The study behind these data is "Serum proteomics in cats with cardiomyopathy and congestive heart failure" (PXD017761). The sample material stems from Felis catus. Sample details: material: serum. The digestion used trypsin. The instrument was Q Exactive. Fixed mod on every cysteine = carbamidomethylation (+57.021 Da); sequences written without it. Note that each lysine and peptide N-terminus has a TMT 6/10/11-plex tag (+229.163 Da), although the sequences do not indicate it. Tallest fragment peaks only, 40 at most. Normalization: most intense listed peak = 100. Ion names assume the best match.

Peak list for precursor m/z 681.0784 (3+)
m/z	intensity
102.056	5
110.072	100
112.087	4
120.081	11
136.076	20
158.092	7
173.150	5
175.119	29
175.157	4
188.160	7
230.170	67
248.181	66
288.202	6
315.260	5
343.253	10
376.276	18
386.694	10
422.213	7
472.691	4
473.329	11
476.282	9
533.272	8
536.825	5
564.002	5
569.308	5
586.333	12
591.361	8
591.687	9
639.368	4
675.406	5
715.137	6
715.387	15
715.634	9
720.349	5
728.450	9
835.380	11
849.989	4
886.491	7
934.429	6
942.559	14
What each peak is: 102.056 = immonium E, 112.087 = immonium R-NH3, 158.092 = y1-NH3, 175.119 = y1, 230.170 = tag ion, 288.202 = y2, 315.260 = a1, 343.253 = b1, 569.308 = y6-NH3, 586.333 = y6, 675.406 = precursor-NH3³⁺, 728.450 = b10²⁺, 849.989 = y15²⁺, 886.491 = b7
Top candidate: LVESGGNLVKPGGSLR (likely, 80%); or other (unlikely, 20%)